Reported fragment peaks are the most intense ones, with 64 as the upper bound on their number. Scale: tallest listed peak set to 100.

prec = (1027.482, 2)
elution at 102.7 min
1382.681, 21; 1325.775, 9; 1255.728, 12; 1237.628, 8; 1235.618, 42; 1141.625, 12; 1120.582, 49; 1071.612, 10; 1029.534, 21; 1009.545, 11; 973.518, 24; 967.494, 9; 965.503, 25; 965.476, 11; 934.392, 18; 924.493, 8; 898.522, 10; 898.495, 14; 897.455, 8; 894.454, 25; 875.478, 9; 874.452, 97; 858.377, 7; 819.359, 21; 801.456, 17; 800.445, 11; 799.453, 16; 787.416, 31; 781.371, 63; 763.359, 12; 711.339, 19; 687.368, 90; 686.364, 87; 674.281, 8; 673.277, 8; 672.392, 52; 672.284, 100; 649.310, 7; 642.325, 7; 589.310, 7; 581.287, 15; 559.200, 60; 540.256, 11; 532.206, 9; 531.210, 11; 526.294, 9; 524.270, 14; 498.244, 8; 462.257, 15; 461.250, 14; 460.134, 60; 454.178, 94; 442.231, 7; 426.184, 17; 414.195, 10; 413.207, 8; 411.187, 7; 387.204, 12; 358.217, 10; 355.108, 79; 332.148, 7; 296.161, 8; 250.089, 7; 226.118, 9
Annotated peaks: 672.284 -> b(5)+, 874.452 -> y(8)+, 460.134 -> b(3)+, 559.200 -> b(4)+, 672.392 -> y(6)+, 1120.582 -> y(10)+, 1235.618 -> y(11)+, 787.416 -> y(7)+, 973.518 -> y(9)+, 1382.681 -> y(12)+, 819.359 -> b(6)+, 934.392 -> b(7)+, 462.257 -> y(4)+, 387.204 -> int(C(+71.04)VL)
Ranked matches:
  (-17.03)-QC(+71.04)C(+71.04)VLFDFVSDPLSDLK [0.99]
PTMs: cyclisation to pyroglutamate on the N-terminus, propionamide on C2 and propionamide on C3; Calculated monoisotopic mass: 2052.9537 Da; Intensity explained: 40%; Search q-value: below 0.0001; Precursor neutral mass: 2052.949 Da; Stretches of unproven order: Q1-C3, P12-L13, S14-K17

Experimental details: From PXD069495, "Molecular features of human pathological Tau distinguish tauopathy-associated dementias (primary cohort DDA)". Source species: Homo sapiens. Conditions of this sample: material: cerebral cortex; clinical group: chronic traumatic encephalopathy; extract: sarkosyl-insoluble fraction. Enzyme: trypsin. MS used: timsTOF Pro.